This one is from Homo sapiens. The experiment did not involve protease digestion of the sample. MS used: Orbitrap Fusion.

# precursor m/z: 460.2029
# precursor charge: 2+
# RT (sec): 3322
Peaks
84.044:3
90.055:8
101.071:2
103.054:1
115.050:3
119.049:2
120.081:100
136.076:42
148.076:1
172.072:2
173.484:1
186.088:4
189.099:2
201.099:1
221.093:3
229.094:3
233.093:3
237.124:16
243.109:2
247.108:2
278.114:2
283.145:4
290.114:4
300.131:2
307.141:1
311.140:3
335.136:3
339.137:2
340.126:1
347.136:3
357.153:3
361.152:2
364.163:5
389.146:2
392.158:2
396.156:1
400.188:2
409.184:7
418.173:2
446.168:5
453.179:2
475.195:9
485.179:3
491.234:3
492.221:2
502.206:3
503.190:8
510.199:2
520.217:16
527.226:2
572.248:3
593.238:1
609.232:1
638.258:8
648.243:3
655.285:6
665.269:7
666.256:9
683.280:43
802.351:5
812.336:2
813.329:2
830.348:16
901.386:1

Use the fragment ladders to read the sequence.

Precursor at m/z 460.2029 and 2+, hence neutral mass 918.391 Da.

The y-ion series, read from the C-terminus, with a start of 19.018 (water plus a proton):
y1 90.055: +71.037 = A
y2 237.124: +147.069 = F
y3 400.188: +163.064 = Y
End of the y ladder to MH+: 519.21 = unidentified residues

b ions, from the N-terminus, starting at a proton (1.007):
b2 221.093: +220.086 = perhaps G + Y (order unknown)
b3 278.114: +57.021 = G
b4 335.136: +57.022 = G
b5 392.158: +57.022 = G
b6 520.217: +128.059 = Q
b7 683.280: +163.063 = Y
b8 830.348: +147.068 = F
Last b -> MH+ - H2O (whole peptide): 71.04 = A

Result: <220.086>GGGQYFA, incomplete where a mass is shown.

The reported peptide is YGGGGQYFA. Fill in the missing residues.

220.086 Da is YG, whose residues add up to 220.085.
Total: 918.387 Da calculated, 918.391 Da from the precursor.

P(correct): 99%
Fragment assignments: 90.055 y1 +A, 237.124 y2 +F, 400.188 y3 +Y, 221.093 b2 +YG, 278.114 b3 +G, 335.136 b4 +G, 392.158 b5 +G, 520.217 b6 +Q, 683.280 b7 +Y, 830.348 b8 +F, 502.206 b6-H2O, 503.190 b6-NH3, 665.269 b7-H2O, 666.256 b7-NH3, 812.336 b8-H2O, 813.329 b8-NH3, 307.141 a4, 364.163 a5, 492.221 a6, 655.285 a7, 802.351 a8, 115.050 int(GG), 172.072 int(GGG), 186.088 int(GQ), 229.094 int(GGGG), 243.109 int(GGQ), 283.145 int(YF-CO), 300.131 int(GGGQ), 311.140 int(YF), 84.044 immonium Q-NH3, 101.071 immonium Q, 120.081 immonium F, 136.076 immonium Y